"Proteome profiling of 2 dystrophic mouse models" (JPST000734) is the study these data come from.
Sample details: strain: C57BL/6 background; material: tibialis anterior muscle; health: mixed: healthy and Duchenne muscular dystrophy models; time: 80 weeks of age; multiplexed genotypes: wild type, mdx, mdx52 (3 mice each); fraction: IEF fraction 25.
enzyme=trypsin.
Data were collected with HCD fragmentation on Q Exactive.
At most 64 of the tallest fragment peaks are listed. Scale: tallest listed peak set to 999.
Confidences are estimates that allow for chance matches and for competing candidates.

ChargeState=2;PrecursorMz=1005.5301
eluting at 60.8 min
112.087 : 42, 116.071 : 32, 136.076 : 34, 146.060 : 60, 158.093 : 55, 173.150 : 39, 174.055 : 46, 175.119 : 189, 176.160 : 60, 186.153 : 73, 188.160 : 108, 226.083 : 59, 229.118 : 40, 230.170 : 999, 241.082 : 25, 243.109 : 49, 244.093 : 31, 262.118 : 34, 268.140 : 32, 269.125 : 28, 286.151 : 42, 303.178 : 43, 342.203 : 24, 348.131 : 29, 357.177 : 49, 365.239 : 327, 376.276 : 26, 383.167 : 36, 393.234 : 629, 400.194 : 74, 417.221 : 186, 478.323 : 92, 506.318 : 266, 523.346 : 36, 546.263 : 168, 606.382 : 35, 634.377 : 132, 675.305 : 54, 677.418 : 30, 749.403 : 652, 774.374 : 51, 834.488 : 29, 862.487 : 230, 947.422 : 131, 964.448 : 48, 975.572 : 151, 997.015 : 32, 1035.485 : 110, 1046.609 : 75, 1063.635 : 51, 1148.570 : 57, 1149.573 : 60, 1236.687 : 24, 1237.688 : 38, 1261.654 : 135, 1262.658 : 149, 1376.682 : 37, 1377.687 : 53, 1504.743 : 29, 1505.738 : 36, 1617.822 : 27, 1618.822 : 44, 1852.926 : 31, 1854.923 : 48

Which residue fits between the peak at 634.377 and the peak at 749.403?
gap=115.026; residue=aspartate (D); residue mass=115.027

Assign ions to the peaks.
175.119 → y1+
303.178 → y2+
417.221 → y3+
546.263 → y4+
675.305 → y5+
774.374 → y6+
964.448 → y7+
1035.485 → y8+
1148.570 → y9+
1261.654 → y10+
1376.682 → y11+
1504.743 → y12+
1617.822 → y13+
393.234 → b1+
506.318 → b2+
634.377 → b3+
749.403 → b4+
862.487 → b5+
975.572 → b6+
1046.609 → b7+
1236.687 → b8+
158.093 → y1-NH3+
286.151 → y2-NH3+
400.194 → y3-NH3+
947.422 → y7-NH3+
365.239 → a1+
478.323 → a2+
606.382 → a3+
834.488 → a5+
997.015 → precursor-NH3++
229.118 → internal-DL
243.109 → internal-NQ
244.093 → internal-QD
262.118 → internal-AW[+3.9949]
342.203 → internal-DLL
357.177 → internal-LQD
112.087 → R-NH3 immonium
136.076 → Y immonium
230.170 → tag ion
1149.573 → y9+ 13C
1262.658 → y10+ 13C
1377.687 → y11+ 13C
1505.738 → y12+ 13C
1618.822 → y13+ 13C

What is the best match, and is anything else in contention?
1. [+229.1629]-YLQDLLAW[+3.9949]VEENQR	probable

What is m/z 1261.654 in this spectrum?
The peak at m/z 1261.654 belongs to y10+, i.e. the last 10 residues (LLAWVEENQR), charge 1+.

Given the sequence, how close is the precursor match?
A theoretical m/z of 1005.5283 puts the error at +1.8 ppm.

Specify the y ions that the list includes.
y1, y2, y3, y4, y5, y6, y7, y8, y9, y10, y11, y12 and y13.